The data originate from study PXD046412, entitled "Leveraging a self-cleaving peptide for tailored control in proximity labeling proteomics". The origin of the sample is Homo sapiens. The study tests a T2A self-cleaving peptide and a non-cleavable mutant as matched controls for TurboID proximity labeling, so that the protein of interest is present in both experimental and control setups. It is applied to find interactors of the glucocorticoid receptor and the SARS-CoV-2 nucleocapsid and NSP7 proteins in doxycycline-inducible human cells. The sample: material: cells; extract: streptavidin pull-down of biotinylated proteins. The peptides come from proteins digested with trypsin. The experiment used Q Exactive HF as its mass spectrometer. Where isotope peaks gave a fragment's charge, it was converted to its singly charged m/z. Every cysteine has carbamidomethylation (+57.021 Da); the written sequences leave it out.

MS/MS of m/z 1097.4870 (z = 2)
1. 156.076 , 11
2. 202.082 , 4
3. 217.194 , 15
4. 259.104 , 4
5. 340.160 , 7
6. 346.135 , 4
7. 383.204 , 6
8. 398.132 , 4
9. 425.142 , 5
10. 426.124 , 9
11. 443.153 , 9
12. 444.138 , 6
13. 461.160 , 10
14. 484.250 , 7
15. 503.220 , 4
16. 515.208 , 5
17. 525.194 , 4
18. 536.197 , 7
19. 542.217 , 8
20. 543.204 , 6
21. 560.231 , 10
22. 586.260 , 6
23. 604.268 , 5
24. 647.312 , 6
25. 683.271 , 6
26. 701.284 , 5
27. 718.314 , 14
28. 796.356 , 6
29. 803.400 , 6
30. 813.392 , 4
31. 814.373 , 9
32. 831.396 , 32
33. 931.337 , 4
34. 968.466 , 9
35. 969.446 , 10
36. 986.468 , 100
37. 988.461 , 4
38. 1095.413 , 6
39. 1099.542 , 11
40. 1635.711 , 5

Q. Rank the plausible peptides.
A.
  SGNSDVYENEIPGGQYTNLH | confident

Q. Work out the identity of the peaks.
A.
156.076,y_1
202.082,internal-NS
259.104,b_3
340.160,internal-PGGQ
346.135,b_4
383.204,y_3
443.153,b_5-H2O
444.138,b_5-NH3
461.160,b_5
484.250,y_4
503.220,internal-PGGQY
536.197,internal-YENE
542.217,b_6-H2O
543.204,b_6-NH3
560.231,b_6
604.268,internal-PGGQYT
647.312,y_5
814.373,y_7-H2O
968.466,y_9-H2O
969.446,y_9-NH3
986.468,y_9
1095.413,b_10
1099.542,y_10

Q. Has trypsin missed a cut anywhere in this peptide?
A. Missed sites: 0.

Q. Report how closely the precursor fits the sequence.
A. By calculation the m/z is 1097.4878, which means an error of -0.7 ppm.

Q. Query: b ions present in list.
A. b3, b4, b5, b6 and b10.

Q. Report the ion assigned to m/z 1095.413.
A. What appears at m/z 1095.413 is b_10, namely the first 10 residues (SGNSDVYENE), charge 1+.